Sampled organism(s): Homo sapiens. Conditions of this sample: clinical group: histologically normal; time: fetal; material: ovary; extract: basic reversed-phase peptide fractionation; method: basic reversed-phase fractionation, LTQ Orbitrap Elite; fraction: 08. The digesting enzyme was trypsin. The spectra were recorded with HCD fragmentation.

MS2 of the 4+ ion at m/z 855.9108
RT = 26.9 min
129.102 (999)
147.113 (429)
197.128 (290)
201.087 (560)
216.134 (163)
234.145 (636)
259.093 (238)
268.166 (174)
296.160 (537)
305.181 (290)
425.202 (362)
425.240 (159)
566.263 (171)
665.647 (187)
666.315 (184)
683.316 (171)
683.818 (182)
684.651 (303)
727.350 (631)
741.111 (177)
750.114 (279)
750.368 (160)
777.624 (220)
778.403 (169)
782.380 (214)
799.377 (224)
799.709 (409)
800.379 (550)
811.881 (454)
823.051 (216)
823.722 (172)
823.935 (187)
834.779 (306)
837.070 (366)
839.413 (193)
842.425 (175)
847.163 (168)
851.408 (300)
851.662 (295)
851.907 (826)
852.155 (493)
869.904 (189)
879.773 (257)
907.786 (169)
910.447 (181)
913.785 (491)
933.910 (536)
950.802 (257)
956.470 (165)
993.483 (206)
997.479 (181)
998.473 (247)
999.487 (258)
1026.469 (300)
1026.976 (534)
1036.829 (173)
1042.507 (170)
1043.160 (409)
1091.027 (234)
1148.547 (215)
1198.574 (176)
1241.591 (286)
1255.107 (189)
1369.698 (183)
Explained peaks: 147.113 -> y1 +K, 234.145 -> y2 +S, 305.181 -> y3 +A, 566.263 -> y5 +C(cam)T, 683.316 -> y12 2+, 811.881 -> y14 2+ +KE, 933.910 -> y16 2+ +ED, 665.647 -> y17 3+ +K, 1026.469 -> y18 2+ +G, 684.651 -> y18 3+, 727.350 -> y19 3+ +K, 1198.574 -> y21 2+ +TD, 799.377 -> y21 3+, 1255.107 -> y22 2+ +I, 837.070 -> y22 3+, 879.773 -> y23 3+ +K, 956.470 -> y25 3+ +ET, 999.487 -> y26 3+ +E, 1042.507 -> y27 3+ +E, 296.160 -> b3 +(pyro)-QLA, 425.202 -> b4 +E, 1241.591 -> b11, 1369.698 -> b12 +K, 842.425 -> b15 2+ +GKE, 129.102 -> y1-H2O, 216.134 -> y2-H2O, 197.128 -> a2, 268.166 -> a3, 851.408 -> precursor-H2O 4+, 851.662 -> precursor-NH3 4+, 201.087 -> int AE, 259.093 -> int EE, 683.818 -> y12 2+ isotope, 799.709 -> y21 3+ isotope, 851.907 -> precursor-NH3 4+ isotope, 852.155 -> precursor-NH3 4+ 2nd isotope, 1026.976 -> y18 2+ isotope
First choice: (pyro)-QLAEEETKITDKGKEDKENRDQSAQC(cam)TASK (0.99)
Mass error: +0.9 ppm
Intensity explained: 67%
Bonds covered: 17 of 29
Organism: Homo sapiens
Neutral mass: 3419.614 Da
Residues whose order the peaks leave open: Q1-A3, E6-T7, T10-D11, K17-E18, N19-Q25, C26-T27